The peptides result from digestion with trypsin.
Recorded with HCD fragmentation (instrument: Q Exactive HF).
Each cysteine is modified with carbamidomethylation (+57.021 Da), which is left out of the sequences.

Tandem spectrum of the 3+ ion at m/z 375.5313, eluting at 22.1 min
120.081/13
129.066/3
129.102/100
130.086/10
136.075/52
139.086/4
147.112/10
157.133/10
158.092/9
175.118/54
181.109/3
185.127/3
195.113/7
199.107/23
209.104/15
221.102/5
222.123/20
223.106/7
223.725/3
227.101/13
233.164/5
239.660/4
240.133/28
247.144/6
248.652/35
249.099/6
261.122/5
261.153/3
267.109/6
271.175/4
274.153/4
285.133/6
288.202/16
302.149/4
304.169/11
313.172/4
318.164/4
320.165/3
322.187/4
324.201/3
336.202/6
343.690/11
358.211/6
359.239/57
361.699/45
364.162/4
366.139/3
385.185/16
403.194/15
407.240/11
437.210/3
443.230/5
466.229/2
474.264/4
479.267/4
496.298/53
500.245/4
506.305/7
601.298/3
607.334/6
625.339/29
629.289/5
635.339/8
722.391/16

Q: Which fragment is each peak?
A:
175.12: y(1)
288.20: y(2)
359.24: y(3)
496.30: y(4)
248.65: y(4)++
625.34: y(5)
313.17: y(5)++
722.39: y(6)
361.70: y(6)++
443.23: y(7)++
240.13: b(2)
403.19: b(3)
500.25: b(4)
629.29: b(5)
158.09: y(1)-NH3
271.18: y(2)-NH3
479.27: y(4)-NH3
607.33: y(5)-H2O
304.17: y(5)-H2O++
222.12: b(2)-H2O
223.11: b(2)-NH3
385.19: b(3)-H2O
601.30: a(5)
157.13: int AI-CO
181.11: int HA-CO
185.13: int AI
199.11: int PE-CO
209.10: int HA
227.10: int PE
249.10: int EH-H2O
261.12: int YP
267.11: int EH
322.19: int HAI
364.16: int PEH
136.08: imm. Y

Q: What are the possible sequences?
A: [Gln->pyro-Glu]-QKYPEHAIR (secure, 99%)

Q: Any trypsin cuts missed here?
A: 1 missed, following K2.

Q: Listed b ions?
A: b2, b3, b4 and b5.